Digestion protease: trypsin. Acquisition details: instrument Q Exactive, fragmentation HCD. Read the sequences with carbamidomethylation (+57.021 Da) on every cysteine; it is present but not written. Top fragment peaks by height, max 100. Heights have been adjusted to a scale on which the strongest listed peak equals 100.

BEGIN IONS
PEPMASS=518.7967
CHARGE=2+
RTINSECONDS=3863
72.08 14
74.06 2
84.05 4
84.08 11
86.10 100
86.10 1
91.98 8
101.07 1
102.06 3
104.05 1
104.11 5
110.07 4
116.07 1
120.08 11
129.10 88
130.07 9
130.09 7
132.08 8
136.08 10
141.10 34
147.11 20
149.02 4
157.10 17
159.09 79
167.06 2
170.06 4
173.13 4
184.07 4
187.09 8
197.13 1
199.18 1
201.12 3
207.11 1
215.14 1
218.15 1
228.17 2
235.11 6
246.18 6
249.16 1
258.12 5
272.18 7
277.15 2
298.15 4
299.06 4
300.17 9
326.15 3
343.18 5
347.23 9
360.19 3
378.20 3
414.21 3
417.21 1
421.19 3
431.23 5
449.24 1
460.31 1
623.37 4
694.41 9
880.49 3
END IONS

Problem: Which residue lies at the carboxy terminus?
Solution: K (lysine).

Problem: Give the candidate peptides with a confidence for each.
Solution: [Carbamyl]-LWAYLTVK
Assignment confidence: 0.90

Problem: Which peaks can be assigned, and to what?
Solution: 86.10 L/I immonium, 129.10 a1, 159.09 W immonium, 147.11 y1, 157.10 b1, 72.08 V immonium, 84.08 K-NH3 immonium, 136.08 Y immonium, 694.41 y6, 347.23 y3, 130.09 y1-NH3, 235.11 int AY, 246.18 y2, 258.12 int WA, 343.18 b2, 623.37 y5, 173.13 int TV-CO, 378.20 int YLT, 880.49 y7, 360.19 int YLT-H2O, 201.12 int TV, 421.19 int WAY, 414.21 b3, 74.06 T immonium, 228.17 y2-H2O, 277.15 int YL, 249.16 int YL-CO, 460.31 y4, 215.14 int LT, 207.11 int AY-CO, 449.24 int AYLT, 197.13 int LT-H2O

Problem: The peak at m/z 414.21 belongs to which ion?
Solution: That peak, m/z 414.21, is b3: the first 3 residues (LWA), charge 1+.